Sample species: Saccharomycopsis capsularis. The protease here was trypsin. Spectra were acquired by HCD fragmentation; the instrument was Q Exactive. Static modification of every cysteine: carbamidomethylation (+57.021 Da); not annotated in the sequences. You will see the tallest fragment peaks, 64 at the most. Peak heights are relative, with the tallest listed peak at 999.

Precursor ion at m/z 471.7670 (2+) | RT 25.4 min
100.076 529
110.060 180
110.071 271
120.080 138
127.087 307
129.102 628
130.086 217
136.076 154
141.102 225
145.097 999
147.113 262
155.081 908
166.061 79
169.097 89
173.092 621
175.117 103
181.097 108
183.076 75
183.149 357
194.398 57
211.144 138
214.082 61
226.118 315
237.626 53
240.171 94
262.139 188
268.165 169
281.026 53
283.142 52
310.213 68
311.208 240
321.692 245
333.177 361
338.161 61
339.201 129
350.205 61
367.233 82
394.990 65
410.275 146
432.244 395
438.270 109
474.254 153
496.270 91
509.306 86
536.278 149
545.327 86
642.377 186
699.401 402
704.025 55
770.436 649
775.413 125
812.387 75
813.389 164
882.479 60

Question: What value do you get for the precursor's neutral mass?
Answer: Result 941.519 Da; calc: (m/z − 1.00728) × 2.

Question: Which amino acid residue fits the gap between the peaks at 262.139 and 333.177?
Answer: Peak-to-peak difference 71.038; matches alanine (A), residue mass 71.037.

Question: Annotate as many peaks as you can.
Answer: y(1) +K (147.113), y(2) +D (262.139), y(3) +A (333.177), y(4) +V (432.244), y(5) +I (545.327), y(6) +P (642.377), y(6)(2+) (321.692), y(7) +G (699.401), y(7)(2+) (350.205), y(8) +A (770.436), b(2) +AT (173.092), y(1)-18 (129.102), y(1)-17 (130.086), b(2)-18 (155.081), b(3)-18 (226.118), b(4)-18 (283.142), a(2) (145.097), PI-28 internal (183.149), PI internal (211.144), GPI internal (268.165), PIV internal (310.213), AGPI internal (339.201), GPIV internal (367.233)

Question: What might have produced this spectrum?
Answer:
  ATAGPIVADK: 0.99

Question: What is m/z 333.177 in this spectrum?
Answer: The signal at m/z 333.177 corresponds to y(3), namely the last 3 residues (ADK), charge 1+.

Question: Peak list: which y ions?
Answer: y1, y2, y3, y4, y5, y6, y7 and y8.

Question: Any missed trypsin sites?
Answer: None were missed.

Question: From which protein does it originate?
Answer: proteasome endopeptidase complex (DASC09_032390, A0AAV5QMP8, Saccharomycopsis crataegensis), residues 91 to 100.